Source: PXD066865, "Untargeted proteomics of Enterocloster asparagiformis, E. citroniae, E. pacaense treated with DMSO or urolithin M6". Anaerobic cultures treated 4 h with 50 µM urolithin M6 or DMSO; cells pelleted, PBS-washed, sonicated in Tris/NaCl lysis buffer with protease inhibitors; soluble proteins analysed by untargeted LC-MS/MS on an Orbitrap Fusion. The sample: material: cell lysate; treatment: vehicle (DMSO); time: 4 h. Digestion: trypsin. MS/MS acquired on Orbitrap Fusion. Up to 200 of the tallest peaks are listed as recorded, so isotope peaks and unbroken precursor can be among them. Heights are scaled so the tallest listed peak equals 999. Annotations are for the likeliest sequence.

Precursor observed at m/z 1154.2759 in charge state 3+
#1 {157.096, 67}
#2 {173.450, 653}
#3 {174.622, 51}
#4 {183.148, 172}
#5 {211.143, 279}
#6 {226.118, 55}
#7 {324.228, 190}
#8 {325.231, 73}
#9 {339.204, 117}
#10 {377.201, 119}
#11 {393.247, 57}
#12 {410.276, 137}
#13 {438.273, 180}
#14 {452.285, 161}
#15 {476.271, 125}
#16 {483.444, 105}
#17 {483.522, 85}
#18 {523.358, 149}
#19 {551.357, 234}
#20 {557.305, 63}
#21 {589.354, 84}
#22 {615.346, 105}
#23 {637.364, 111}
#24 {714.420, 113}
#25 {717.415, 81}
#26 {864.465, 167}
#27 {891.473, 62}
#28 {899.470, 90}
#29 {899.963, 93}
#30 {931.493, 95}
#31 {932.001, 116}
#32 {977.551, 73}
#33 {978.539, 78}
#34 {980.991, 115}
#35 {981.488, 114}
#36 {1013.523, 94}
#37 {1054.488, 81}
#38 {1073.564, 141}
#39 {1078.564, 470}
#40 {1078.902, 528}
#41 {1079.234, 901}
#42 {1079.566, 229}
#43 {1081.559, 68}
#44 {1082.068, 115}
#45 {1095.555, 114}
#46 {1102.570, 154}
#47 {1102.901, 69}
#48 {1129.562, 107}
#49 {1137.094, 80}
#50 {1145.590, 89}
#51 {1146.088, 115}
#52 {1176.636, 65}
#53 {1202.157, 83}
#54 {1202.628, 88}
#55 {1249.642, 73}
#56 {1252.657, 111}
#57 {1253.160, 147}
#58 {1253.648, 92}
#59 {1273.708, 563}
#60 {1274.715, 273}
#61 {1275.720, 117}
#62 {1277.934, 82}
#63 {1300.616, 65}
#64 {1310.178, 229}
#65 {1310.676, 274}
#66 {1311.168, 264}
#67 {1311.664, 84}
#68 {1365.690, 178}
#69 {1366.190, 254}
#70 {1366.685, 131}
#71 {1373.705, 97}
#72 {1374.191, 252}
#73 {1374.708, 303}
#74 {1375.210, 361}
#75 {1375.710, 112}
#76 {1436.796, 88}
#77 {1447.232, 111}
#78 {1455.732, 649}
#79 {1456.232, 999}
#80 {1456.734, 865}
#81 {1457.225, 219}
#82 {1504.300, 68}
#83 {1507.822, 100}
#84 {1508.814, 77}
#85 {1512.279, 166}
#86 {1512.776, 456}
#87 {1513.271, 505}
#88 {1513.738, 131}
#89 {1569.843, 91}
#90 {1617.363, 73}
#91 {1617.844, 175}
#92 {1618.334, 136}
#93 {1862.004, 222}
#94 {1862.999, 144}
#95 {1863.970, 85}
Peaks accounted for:
b(2) 157.096
internal-PL-CO 183.148
internal-PL 211.143
internal-GAP 226.118
internal-PLL 324.228
internal-PLL 13C 325.231
internal-GAPL 339.204
y(3) 377.201
a(5) 410.276
b(5) 438.273
y(4) 476.271
a(6) 523.358
b(6) 551.357
internal-PAQLF 557.305
y(5) 589.354
internal-PLLYQ 615.346
y(12)++ 637.364
b(7) 714.420
y(7) 717.415
y(8) 864.465
b(16)++ 899.470
y(18)++ 931.493
y(18)++ 13C 932.001
y(9) 977.551
y(29)+++ 1078.564
y(29)+++ 13C 1078.902
y(29)+++ 13C2 1079.234
y(29)+++ 13C3 1079.566
y(20)++ 1081.559
y(20)++ 13C 1082.068
y(21)-NH3++ 1137.094
y(21)++ 1145.590
y(21)++ 13C 1146.088
y(22)++ 1202.157
y(23)++ 1252.657
y(23)++ 13C 1253.160
y(12) 1273.708
y(12) 13C 1274.715
y(12) 13C2 1275.720
y(24)++ 1310.178
y(24)++ 13C 1310.676
y(24)++ 13C2 1311.168
y(24)++ 13C3 1311.664
y(25)-NH3++ 1365.690
y(25)-NH3++ 13C 1366.190
y(25)-NH3++ 13C2 1366.685
y(25)++ 1374.191
y(13) 1436.796
y(26)-NH3++ 1447.232
y(26)++ 1455.732
y(26)++ 13C 1456.232
y(26)++ 13C2 1456.734
y(26)++ 13C3 1457.225
y(14) 1507.822
y(14) 13C 1508.814
y(27)++ 1512.279
y(27)++ 13C 1512.776
y(27)++ 13C2 1513.271
y(29)++ 1617.363
y(18) 1862.004
y(18) 13C 1862.999
Sequence: VGAPLLYQDTIQYHPTGVAYPAQLFGALVTEK
Posterior probability: 99%
Competing matches: n/a
Modifications: none
Chemical formula: C162H246N38O46
Calculated mass: 3459.8078 Da
Precursor error: -0.6 ppm
Share of listed intensity explained: 75%
Protein match: FAD binding domain protein (CLOSTASPAR_01220, C0CW66)
Residues: 305-336
Species: [Clostridium] asparagiforme
Residues the ladder does not order: V1-G2, P4-L5, Y13-H14, P15-T16, G17-V18, P21-Q23, G26-A27, T30-K32